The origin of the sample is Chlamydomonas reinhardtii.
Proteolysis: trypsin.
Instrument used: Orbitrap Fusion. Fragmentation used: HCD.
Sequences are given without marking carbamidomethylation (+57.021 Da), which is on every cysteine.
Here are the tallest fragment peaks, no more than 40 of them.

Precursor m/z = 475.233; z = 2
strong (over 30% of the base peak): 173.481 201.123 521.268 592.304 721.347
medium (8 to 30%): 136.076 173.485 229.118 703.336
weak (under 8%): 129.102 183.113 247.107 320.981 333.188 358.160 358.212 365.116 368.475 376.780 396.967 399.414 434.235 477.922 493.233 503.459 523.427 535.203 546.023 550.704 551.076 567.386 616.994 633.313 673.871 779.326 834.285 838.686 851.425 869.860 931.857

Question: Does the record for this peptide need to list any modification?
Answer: No modifications to list.

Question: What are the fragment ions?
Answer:
| m/z | ion |
|---|---|
| 201.123 | a_2 |
| 229.118 | b_2 |
| 333.188 | y_3 |
| 358.160 | b_3 |
| 434.235 | y_4 |
| 521.268 | y_5 |
| 592.304 | y_6 |
| 703.336 | y_7-H2O |
| 721.347 | y_7 |

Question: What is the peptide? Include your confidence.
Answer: DLEASTGTR [99%]

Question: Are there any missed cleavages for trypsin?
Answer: Zero.